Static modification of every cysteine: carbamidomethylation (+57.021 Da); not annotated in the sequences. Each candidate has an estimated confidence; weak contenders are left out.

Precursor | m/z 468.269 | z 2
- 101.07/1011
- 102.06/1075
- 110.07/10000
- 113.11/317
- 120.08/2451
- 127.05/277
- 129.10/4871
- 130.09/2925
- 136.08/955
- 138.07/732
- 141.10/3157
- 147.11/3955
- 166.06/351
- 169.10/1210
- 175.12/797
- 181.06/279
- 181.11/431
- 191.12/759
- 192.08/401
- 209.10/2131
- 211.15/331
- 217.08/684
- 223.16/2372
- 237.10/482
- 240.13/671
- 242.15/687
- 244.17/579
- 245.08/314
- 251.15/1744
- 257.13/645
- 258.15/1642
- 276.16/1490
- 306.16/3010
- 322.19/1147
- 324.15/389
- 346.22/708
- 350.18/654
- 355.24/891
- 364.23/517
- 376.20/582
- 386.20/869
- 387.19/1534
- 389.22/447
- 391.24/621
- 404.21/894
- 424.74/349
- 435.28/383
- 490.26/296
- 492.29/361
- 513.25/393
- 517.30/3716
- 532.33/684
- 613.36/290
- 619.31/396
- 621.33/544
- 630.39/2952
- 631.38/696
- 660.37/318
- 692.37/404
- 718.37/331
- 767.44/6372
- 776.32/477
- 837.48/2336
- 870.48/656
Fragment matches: 147.11 y1, 276.16 y2, 404.21 y3, 517.30 y4, 630.39 y5, 767.44 y6, 169.10 b2, 306.16 b3, 532.33 b5, 660.37 b6, 129.10 y1-H2O, 130.09 y1-NH3, 258.15 y2-H2O, 386.20 y3-H2O, 387.19 y3-NH3, 613.36 y5-NH3, 322.19 b6-NH3++, 141.10 a2, 181.11 int AH-CO, 209.10 int AH, 223.16 int HI-CO, 242.15 int LQ, 251.15 int HI, 355.24 int ILQ, 435.28 int AHIL, 492.29 int HILQ, 101.07 Q immonium, 102.06 E immonium, 110.07 H immonium
Candidate peptides:
* PAHILQEK	confident, 99%
Chemical formula: C42H70N12O12; Share of listed intensity explained: 74%; Backbone bonds with an ion: 6 of 7; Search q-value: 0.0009; Protein: Eukaryotic translation initiation factor 3 subunit A (Eif3a, Q1JU68); Residues: 539-546; Order not fixed by the main ion series: P1-A2

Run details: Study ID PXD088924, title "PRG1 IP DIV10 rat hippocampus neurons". The sample comes from Rattus norvegicus. Digested with trypsin. For these measurements the instrument was Q Exactive HF-X. Charge deconvolution was applied to those fragments whose charge was readable.